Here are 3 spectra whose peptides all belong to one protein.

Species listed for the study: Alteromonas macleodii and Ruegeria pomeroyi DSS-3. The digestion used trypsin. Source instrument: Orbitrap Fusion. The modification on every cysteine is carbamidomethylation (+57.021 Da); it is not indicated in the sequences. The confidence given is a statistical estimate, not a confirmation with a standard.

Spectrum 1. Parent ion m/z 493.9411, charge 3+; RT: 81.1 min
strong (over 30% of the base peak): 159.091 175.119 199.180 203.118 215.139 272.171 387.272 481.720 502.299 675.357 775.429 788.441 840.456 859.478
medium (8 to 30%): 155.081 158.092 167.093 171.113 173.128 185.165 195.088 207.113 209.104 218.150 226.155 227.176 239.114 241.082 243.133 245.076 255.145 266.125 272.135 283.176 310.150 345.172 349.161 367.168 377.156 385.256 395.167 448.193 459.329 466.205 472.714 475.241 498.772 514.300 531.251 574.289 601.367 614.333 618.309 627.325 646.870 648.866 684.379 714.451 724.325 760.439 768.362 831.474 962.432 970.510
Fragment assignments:
- y_1, 175.119
- y_3, 475.241
- y_5, 675.357
- y_6, 788.441
- y_7, 859.478
- y_8^2, 498.772
- y_11^2, 627.325
- b_2, 227.176
- y_1-NH3, 158.092
- y_2-NH3, 272.135
- a_2, 199.180
- internal AGH, 266.125
- internal EAGH, 395.167
- imm. W, 159.091
Assignment: LIEAGHALTVWNR
Chance of being right: 0.99

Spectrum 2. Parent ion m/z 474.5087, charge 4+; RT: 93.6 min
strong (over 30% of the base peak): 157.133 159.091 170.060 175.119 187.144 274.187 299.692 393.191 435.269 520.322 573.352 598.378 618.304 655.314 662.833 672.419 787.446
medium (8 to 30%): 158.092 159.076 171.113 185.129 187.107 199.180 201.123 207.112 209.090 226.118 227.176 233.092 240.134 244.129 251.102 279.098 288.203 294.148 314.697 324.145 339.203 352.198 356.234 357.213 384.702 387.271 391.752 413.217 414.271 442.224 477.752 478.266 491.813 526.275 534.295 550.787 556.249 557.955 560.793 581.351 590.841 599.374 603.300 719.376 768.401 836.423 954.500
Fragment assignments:
- y_1, 175.119
- y_5, 598.378
- y_5^2, 299.692
- y_6^2, 356.234
- y_7^2, 391.752
- y_8^2, 435.269
- y_9^2, 491.813
- y_10^2, 520.322
- b_3, 352.198
- y_1-NH3, 158.092
- y_5-NH3, 581.351
- y_12-NH3^2, 590.841
- a_2, 187.144
- internal AIPG, 339.203
- imm. W, 159.091
Assignment: TIHWCGTGLSAIPGLRR
Chance of being right: 0.99

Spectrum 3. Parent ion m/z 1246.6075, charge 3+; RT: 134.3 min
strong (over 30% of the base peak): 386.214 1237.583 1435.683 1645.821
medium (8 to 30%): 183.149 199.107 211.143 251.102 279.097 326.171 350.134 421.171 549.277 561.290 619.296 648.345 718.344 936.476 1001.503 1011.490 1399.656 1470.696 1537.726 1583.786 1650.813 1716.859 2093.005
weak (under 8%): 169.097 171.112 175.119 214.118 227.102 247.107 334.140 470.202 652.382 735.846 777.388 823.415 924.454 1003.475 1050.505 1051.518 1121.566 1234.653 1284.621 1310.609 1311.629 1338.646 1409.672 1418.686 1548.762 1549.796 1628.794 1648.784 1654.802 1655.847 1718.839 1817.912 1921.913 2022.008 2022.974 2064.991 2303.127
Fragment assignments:
- y_1, 175.119
- y_3, 386.214
- y_4, 549.277
- y_5, 648.345
- y_6, 777.388
- y_7, 924.454
- y_8, 1011.490
- y_10, 1237.583
- y_10^2, 619.296
- y_12, 1435.683
- y_12^2, 718.344
- y_13, 1548.762
- y_14, 1645.821
- y_14^2, 823.415
- y_15, 1716.859
- y_16, 1817.912
- b_2, 279.097
- b_3, 350.134
- b_9, 1001.503
- b_11, 1284.621
- b_12, 1399.656
- b_13, 1470.696
- b_13^2, 735.846
- b_14, 1583.786
- b_19, 2093.005
- b_21, 2303.127
- y_14-NH3, 1628.794
- y_23-H2O^2, 1311.629
- a_2, 251.102
- a_19, 2064.991
- internal AP, 169.097
- internal VA, 171.112
- internal PL-CO, 183.149
- internal PT, 199.107
- internal PL, 211.143
- internal PE, 227.102
- internal PLD, 326.171
- internal PWDA, 470.202
Assignment: DYAPLDVARPWDAISSYTAPLPTPESFEVYPNR
Chance of being right: 0.99

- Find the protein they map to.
  Saccharopine dehydrogenase, putative (SPO3309, Q5LNA3, Ruegeria pomeroyi).

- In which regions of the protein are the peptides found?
  TIHWCGTGLSAIPGLRR (2-18), LIEAGHALTVWNR (19-31), DYAPLDVARPWDAISSYTAPLPTPESFEVYPNR (186-218).

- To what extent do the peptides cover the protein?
  Coverage: 63 of 380 residues, 17%.